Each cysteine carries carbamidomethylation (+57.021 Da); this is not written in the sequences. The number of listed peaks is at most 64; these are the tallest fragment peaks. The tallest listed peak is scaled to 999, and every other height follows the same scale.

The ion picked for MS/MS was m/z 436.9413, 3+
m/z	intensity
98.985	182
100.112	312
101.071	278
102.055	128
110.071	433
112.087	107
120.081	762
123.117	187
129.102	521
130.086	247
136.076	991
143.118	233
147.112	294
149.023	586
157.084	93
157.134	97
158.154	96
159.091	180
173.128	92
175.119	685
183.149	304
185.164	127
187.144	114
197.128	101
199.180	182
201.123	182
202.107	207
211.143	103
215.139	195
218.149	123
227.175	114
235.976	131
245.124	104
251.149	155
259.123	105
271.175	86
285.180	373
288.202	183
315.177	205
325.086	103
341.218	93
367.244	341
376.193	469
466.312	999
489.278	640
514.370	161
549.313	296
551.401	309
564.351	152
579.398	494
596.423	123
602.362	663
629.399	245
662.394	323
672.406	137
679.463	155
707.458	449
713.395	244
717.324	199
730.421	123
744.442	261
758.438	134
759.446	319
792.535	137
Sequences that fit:
- RPLVLQLINSR	99%
Modifications: none; Calculated monoisotopic mass: 1307.8038 Da; Intensity explained: 36%; Residues whose order the peaks leave open: R1-L3, N9-S10
Interpreted peaks: y(1) (175.119), y(3) (376.193), y(4) (489.278), y(5) (602.362), y(6) (730.421), b(3) (367.244), b(4) (466.312), b(5) (579.398), b(6) (707.458), y(2)-NH3 (245.124), y(6)-NH3 (713.395), a(5) (551.401), a(6) (679.463), int. VLQ (341.218), immonium Q (101.071), immonium R-NH3 (112.087)

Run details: The sample comes from Schistosoma mansoni. Sample details: material: male posterior third (back end); time: adult, 45 days after mouse infection; sex: male. The digest was prepared with trypsin.